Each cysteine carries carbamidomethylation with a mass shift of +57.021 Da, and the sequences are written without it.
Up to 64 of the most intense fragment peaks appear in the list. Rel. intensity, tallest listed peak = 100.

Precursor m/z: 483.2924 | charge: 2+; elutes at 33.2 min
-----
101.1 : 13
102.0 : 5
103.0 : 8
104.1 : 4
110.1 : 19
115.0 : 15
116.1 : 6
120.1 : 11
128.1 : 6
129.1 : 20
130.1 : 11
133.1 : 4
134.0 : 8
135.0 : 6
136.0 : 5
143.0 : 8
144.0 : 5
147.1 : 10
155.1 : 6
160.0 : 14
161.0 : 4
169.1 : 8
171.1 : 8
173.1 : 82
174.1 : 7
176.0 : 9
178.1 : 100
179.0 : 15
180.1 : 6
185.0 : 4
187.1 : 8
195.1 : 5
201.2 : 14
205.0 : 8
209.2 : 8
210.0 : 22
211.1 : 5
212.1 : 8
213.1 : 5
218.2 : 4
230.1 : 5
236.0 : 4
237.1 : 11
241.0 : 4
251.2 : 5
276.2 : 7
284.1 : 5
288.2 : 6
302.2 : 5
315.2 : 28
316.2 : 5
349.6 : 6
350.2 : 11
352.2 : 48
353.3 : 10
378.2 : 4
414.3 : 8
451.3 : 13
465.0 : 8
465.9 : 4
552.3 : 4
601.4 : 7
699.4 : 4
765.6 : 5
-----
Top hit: TVTLHVPAK
Assignment confidence: 0.99
Next best: none close
Molecular formula: C44H76N12O12 | Error: -0.3 ppm | Cleavages seen: 6 of 8 | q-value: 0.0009
What each peak is: 147.1: y(1) | 218.2: y(2) | 315.2: y(3) | 414.3: y(4) | 765.6: y(7) | 201.2: b(2) | 302.2: b(3) | 552.3: b(5) | 129.1: y(1)-H2O | 284.1: b(3)-H2O | 173.1: a(2) | 110.1: imm. H

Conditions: The proteins underwent trypsin digestion. Acquired with HCD fragmentation. Low-resolution MS/MS; allow 0.5 m/z on fragment masses.